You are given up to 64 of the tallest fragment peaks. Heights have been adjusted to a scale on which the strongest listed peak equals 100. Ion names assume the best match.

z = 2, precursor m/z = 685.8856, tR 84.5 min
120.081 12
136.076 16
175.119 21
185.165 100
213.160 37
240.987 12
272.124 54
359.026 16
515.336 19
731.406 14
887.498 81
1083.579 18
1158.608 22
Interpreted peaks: 175.12: y1; 515.34: y5; 731.41: y7; 887.50: y9; 1158.61: y12; 213.16: b2; 185.17: a2; 272.12: internal-VDG
Call: LVDGVGVTDVLAGR
Probability: 90%
Mods: none; Molecular formula: C59H103N17O20; Calculated monoisotopic mass: 1369.7565 Da; Precursor error: +0.1 ppm; Intensity explained: 82%; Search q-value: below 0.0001; Order not fixed by the main ion series: L1-V2, D3-V5, G6-V7, T8-D9, V10-G13

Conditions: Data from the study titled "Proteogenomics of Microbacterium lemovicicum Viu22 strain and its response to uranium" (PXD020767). Derived from Microbacterium sp. LEw-1055. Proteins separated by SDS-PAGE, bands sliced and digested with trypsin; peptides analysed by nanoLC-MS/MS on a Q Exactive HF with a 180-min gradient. Experimental condition: strain: Viu22. Enzyme used for proteolysis: trypsin. Instrument: Q Exactive HF.